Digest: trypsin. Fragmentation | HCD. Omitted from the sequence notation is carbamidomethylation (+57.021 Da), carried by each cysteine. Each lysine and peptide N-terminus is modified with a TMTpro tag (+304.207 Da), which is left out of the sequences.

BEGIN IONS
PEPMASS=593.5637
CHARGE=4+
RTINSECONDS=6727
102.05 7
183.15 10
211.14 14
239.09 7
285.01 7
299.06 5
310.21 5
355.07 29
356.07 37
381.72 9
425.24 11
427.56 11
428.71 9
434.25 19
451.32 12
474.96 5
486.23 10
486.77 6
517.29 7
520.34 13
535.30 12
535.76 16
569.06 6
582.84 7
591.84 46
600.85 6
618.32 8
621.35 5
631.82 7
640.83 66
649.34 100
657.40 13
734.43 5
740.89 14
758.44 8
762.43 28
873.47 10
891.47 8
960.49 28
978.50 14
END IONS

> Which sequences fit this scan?
ETNLESLPLVDTHS(ph)K - 0.99

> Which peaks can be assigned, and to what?
102.05 = imm(E) | 183.15 = internal LP-CO | 211.14 = internal LP | 310.21 = internal PLV | 425.24 = internal PLVD | 427.56 = y8^3+ | 428.71 = y4^2+ | 434.25 = b1 | 451.32 = y1 | 486.23 = y5^2+ | 486.77 = y6-H3PO4^2+ | 517.29 = b2-H2O | 520.34 = y2-H3PO4 | 535.30 = b2 | 535.76 = y6^2+ | 591.84 = y8-H3PO4^2+ | 618.32 = y2 | 621.35 = a3 | 631.82 = y8-H2O^2+ | 640.83 = y8^2+ | 649.34 = b3 | 657.40 = y3-H3PO4 | 734.43 = a4 | 740.89 = y10^2+ | 758.44 = y4-H3PO4 | 762.43 = b4 | 891.47 = b5 | 960.49 = b6-H2O | 978.50 = b6